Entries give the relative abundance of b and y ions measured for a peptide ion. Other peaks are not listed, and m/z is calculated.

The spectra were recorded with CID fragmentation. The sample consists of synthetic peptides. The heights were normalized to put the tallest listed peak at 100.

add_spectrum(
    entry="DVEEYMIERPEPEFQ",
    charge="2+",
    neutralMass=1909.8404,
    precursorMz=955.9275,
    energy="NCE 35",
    mz=[294.1448, 473.1878, 520.2402, 572.7853, 636.2512, 744.8374, 746.3356, 767.2916, 784.3585, 809.3587, 848.8798, 880.3757, 882.8929, 898.4140, 902.4366, 1009.4183, 1031.4792, 1144.5634, 1165.5194, 1262.5721, 1275.6038, 1391.6147, 1438.6671, 1617.7101, 1764.7786],
    intensity=[4, 2, 40, 1, 5, 1, 88, 11, 2, 4, 3, 18, 37, 5, 42, 24, 28, 15, 100, 1, 8, 42, 3, 7, 5],
    ion=["y2", "b4", "y4", "y9^2", "b5", "b12^2", "y6", "b6", "y12^2", "b13^2", "y13^2", "b7", "b14^2", "y14^2", "y7", "b8", "y8", "y9", "b9", "b10", "y10", "b11", "y11", "b13", "b14"]
)

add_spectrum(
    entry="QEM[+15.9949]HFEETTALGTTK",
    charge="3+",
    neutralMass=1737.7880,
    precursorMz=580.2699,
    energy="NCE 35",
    mz=[248.1605, 346.2029, 349.2082, 396.7267, 406.2296, 409.6605, 461.2480, 474.1818, 519.3137, 524.7056, 525.7693, 542.2028, 590.3508, 599.3035, 610.7480, 667.2901, 691.3985, 695.8008, 741.3506, 792.4462, 796.8485, 818.3138, 921.4888, 947.3564, 1050.5314],
    intensity=[5, 9, 9, 14, 86, 14, 5, 27, 100, 41, 27, 9, 100, 9, 27, 27, 91, 9, 18, 59, 5, 5, 41, 9, 14],
    ion=["y2", "y7^2", "y3", "y8^2", "y4", "b6^2", "y9^2", "b7^2", "y5", "b8^2", "y10^2", "b4", "y6", "y11^2", "b10^2", "b11^2", "y7", "b12^2", "y13^2", "y8", "b14^2", "b6", "y9", "b7", "y10"]
)

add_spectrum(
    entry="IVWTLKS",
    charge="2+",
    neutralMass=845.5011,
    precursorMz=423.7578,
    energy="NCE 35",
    mz=[213.1598, 234.1448, 317.6816, 347.2289, 367.2158, 371.2365, 399.2391, 448.2766, 500.2867, 613.3708, 634.3559, 733.4243, 741.4658],
    intensity=[33, 2, 5, 4, 2, 32, 4, 7, 3, 13, 100, 4, 11],
    ion=["b2", "y2", "y5^2", "y3", "y6^2", "b6^2", "b3", "y4", "b4", "b5", "y5", "y6", "b6"]
)

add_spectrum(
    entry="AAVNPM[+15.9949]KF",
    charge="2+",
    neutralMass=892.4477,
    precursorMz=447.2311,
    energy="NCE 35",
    mz=[143.0815, 166.0863, 242.1499, 269.6383, 294.1812, 326.6598, 356.1928, 364.6916, 376.1940, 411.7126, 441.2166, 453.2456, 538.2694, 600.2810, 652.3123, 728.3760, 751.3807, 822.4178],
    intensity=[8, 28, 29, 2, 21, 3, 48, 23, 78, 8, 48, 2, 100, 15, 91, 36, 38, 2],
    ion=["b2", "y1", "b3", "y4^2", "y2", "y5^2", "b4", "b7^2", "y6^2", "y7^2", "y3", "b5", "y4", "b6", "y5", "b7", "y6", "y7"]
)

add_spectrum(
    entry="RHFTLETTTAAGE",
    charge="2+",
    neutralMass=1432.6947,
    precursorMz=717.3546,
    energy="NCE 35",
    mz=[276.1190, 294.1673, 347.1561, 441.2357, 443.2325, 448.2038, 493.7563, 542.2834, 544.2802, 549.2515, 579.7988, 615.3173, 643.8280, 650.2991, 655.3674, 779.3417, 784.4100, 885.4577, 892.4258, 986.5054, 993.4735, 1087.5531, 1140.5419, 1158.5902, 1229.6273],
    intensity=[4, 2, 3, 4, 2, 4, 1, 3, 6, 4, 36, 100, 56, 7, 12, 5, 16, 9, 2, 11, 2, 11, 3, 18, 3],
    ion=["y3", "b2", "y4", "b3", "b7^2", "y5", "b8^2", "b4", "b9^2", "y6", "b10^2", "b11^2", "b12^2", "y7", "b5", "y8", "b6", "b7", "y9", "b8", "y10", "b9", "y11", "b10", "b11"]
)

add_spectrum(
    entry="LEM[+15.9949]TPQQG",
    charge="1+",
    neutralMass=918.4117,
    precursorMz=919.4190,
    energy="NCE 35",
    mz=[390.1693, 429.2092, 491.2170, 530.2569, 588.2698, 677.2923, 716.3284, 806.3349, 844.3869],
    intensity=[1, 100, 6, 19, 2, 27, 21, 1, 60],
    ion=["b3", "y4", "b4", "y5", "b5", "y6", "b6", "y7", "b7"]
)

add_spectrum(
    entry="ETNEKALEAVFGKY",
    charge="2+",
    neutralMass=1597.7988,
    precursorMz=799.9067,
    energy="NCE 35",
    mz=[310.1761, 345.1405, 367.1976, 458.2245, 474.1831, 493.7431, 514.2660, 543.2773, 563.3188, 602.2780, 613.3344, 616.8115, 627.8401, 645.3223, 673.3151, 684.3715, 709.3698, 735.3854, 786.3992, 813.4141, 915.4418, 926.4982, 986.4789, 997.5353, 1085.5474, 1125.6302, 1232.6157, 1254.6729, 1289.6372, 1417.7322],
    intensity=[11, 1, 18, 1, 9, 3, 48, 4, 4, 8, 18, 2, 4, 4, 22, 27, 31, 3, 19, 15, 32, 23, 31, 43, 100, 25, 60, 8, 36, 3],
    ion=["y2", "b3", "y3", "b8^2", "b4", "b9^2", "y4", "b10^2", "y10^2", "b5", "y5", "b11^2", "y11^2", "b12^2", "b6", "y6", "b13^2", "y13^2", "b7", "y7", "b8", "y8", "b9", "y9", "b10", "y10", "b11", "y11", "b12", "b13"]
)

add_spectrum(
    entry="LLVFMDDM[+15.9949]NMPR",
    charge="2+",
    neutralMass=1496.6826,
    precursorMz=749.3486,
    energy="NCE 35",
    mz=[227.1754, 272.1717, 326.2438, 403.2122, 473.3122, 513.1961, 517.2551, 586.7303, 604.3527, 636.2645, 664.2905, 692.8065, 719.3796, 779.3174, 834.4066, 894.3444, 981.4420, 1025.3849, 1095.4850, 1172.4534, 1226.5254, 1271.5217, 1323.5781],
    intensity=[16, 73, 19, 14, 10, 5, 12, 19, 23, 100, 12, 8, 12, 24, 7, 78, 7, 78, 10, 92, 76, 22, 2],
    ion=["b2", "y2", "b3", "y3", "b4", "y8^2", "y4", "y9^2", "b5", "y10^2", "y5", "y11^2", "b6", "y6", "b7", "y7", "b8", "y8", "b9", "y9", "b10", "y10", "b11"]
)

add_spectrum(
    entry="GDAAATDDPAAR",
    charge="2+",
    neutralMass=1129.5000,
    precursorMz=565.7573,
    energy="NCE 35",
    mz=[175.1190, 244.0928, 315.1299, 386.1670, 408.6960, 414.2459, 444.2145, 479.7331, 487.2147, 529.2729, 602.2416, 644.2998, 717.2686, 745.3475, 816.3846, 885.3585, 887.4218, 956.3956],
    intensity=[3, 15, 19, 48, 1, 24, 3, 10, 24, 16, 9, 46, 15, 100, 69, 1, 9, 6],
    ion=["y1", "b3", "b4", "b5", "y8^2", "y4", "y9^2", "y10^2", "b6", "y5", "b7", "y6", "b8", "y7", "y8", "b10", "y9", "b11"]
)

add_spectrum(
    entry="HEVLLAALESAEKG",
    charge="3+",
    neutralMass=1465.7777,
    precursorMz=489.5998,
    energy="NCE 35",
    mz=[204.1343, 240.1343, 296.6763, 310.6479, 332.1949, 333.1768, 367.1900, 402.7085, 404.2140, 424.2554, 438.2271, 479.2613, 532.2928, 567.8113, 592.3453, 600.8453, 620.2886, 632.3326, 663.3824, 696.3801, 733.3727, 734.4196, 804.4098, 847.5036],
    intensity=[7, 7, 11, 4, 11, 15, 52, 19, 30, 100, 33, 4, 19, 11, 15, 4, 33, 56, 30, 44, 11, 52, 4, 7],
    ion=["y2", "b4^2", "b5^2", "y6^2", "b6^2", "y3", "y7^2", "y8^2", "y4", "b8^2", "y9^2", "b4", "b10^2", "b11^2", "b5", "y12^2", "y6", "b12^2", "b6", "b13^2", "y7", "b7", "y8", "b8"]
)

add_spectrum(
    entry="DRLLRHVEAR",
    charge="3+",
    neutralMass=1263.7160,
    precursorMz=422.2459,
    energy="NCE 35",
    mz=[175.1190, 246.1561, 272.1353, 306.1666, 327.7059, 375.1987, 384.2172, 385.2194, 396.2354, 440.7592, 445.7696, 474.2671, 497.3012, 498.3035, 510.2909, 545.8094, 611.3260],
    intensity=[5, 17, 2, 5, 5, 6, 100, 5, 8, 3, 54, 6, 10, 7, 19, 8, 6],
    ion=["y1", "y2", "b2", "y5^2", "b5^2", "y3", "y6^2", "b3", "b6^2", "y7^2", "b7^2", "y4", "y8^2", "b4", "b8^2", "b9^2", "y5"]
)

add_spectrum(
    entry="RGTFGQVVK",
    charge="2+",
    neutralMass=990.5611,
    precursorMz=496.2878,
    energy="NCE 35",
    mz=[147.1128, 214.1299, 246.1812, 260.1373, 315.1775, 324.1666, 345.2496, 373.7008, 389.7265, 423.2350, 462.2459, 473.3082, 519.2674, 530.3297, 647.3260, 677.3981, 746.3944, 778.4457, 835.4672, 845.4628],
    intensity=[11, 1, 24, 2, 3, 8, 7, 16, 2, 4, 7, 5, 5, 2, 56, 2, 100, 9, 6, 82],
    ion=["y1", "b2", "y2", "b5^2", "b3", "b6^2", "y3", "b7^2", "y7^2", "b8^2", "b4", "y4", "b5", "y5", "b6", "y6", "b7", "y7", "y8", "b8"]
)

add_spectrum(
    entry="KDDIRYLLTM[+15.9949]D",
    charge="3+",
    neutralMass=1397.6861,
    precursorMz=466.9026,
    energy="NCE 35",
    mz=[134.0448, 281.0802, 314.6743, 359.1561, 382.1279, 452.7480, 495.2119, 509.2900, 520.7759, 559.8138, 578.2894, 633.3315, 635.8029],
    intensity=[3, 13, 3, 16, 16, 23, 5, 35, 6, 35, 4, 100, 1],
    ion=["y1", "y2", "b5^2", "b3", "y3", "b7^2", "y4", "b8^2", "y8^2", "b9^2", "y9^2", "b10^2", "y10^2"]
)

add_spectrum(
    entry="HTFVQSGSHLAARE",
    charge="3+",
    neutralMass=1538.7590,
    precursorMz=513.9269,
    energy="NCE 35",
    mz=[148.0604, 239.1139, 280.1635, 304.1616, 307.1583, 348.6930, 375.1987, 386.1823, 392.2090, 420.7198, 422.7010, 446.2358, 464.2358, 485.2507, 491.2305, 528.2651, 547.7725, 559.3198, 577.7993, 583.2911, 613.3093, 618.8096, 651.3335, 696.3787, 700.3413, 701.8573, 757.3628, 783.4108, 840.4323, 844.3948, 927.4643, 1055.5228],
    intensity=[1, 17, 1, 4, 1, 30, 13, 3, 5, 7, 3, 69, 12, 11, 23, 6, 14, 65, 30, 5, 8, 4, 100, 28, 2, 75, 3, 6, 6, 6, 11, 5],
    ion=["y1", "b2", "y5^2", "y2", "b5^2", "y6^2", "y3", "b3", "y7^2", "y8^2", "b8^2", "y4", "y9^2", "b4", "b9^2", "y10^2", "b10^2", "y5", "y11^2", "b11^2", "b5", "b12^2", "y12^2", "y6", "b6", "y13^2", "b7", "y7", "y8", "b8", "y9", "y10"]
)